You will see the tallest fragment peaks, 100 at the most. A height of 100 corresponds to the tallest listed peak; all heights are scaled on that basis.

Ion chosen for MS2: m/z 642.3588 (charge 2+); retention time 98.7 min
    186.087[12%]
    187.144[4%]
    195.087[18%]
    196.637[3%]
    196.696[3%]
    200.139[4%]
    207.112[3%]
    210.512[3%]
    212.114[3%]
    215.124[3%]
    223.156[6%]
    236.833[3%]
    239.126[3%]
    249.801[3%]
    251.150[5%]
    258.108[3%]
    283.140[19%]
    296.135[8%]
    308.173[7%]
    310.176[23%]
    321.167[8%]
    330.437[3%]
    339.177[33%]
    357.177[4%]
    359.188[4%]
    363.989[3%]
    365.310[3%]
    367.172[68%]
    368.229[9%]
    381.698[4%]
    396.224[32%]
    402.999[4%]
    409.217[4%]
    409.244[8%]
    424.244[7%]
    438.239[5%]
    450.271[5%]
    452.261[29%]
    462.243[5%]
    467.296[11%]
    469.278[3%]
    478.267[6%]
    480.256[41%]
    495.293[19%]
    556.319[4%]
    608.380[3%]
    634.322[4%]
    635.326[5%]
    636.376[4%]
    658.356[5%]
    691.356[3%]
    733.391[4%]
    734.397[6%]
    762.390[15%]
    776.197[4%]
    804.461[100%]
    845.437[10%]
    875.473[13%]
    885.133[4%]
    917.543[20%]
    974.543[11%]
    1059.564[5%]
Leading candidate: ATGHIPANLVYK (almost certain)
Molecular formula: C59H94N16O16; Monoisotopic mass: 1282.7034 Da; Error: -0.3 ppm; Backbone bonds with an ion: 7 of 11; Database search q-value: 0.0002; Protein's organism: Chlorobaculum tepidum; Stretches of unproven order: A1-T2, G3-H4, P6-A7, Y11-K12
Explained peaks:
186.087 → int AN
195.087 → int GH
223.156 → int HI-CO
251.150 → int HI
283.140 → int PAN
296.135 → int TGH
308.173 → int GHI
310.176 → y2
339.177 → a4
367.172 → b4
381.698 → b8++
396.224 → int IPAN
409.217 → int TGHI
409.244 → y3
438.239 → b9++
452.261 → a5
462.243 → b5-H2O
480.256 → b5
495.293 → int PANLV
556.319 → y10++
636.376 → y5
658.356 → int PANLVY
734.397 → a8
762.390 → b8
804.461 → y7
875.473 → b9
917.543 → y8
974.543 → b10

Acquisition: In terms of species, the sample is from Chlorobaculum tepidum TLS. Sample conditions: material: whole cell lysate; time: 40 hours post incubation. Digestion of the proteins employed trypsin. Precursors were fragmented using HCD.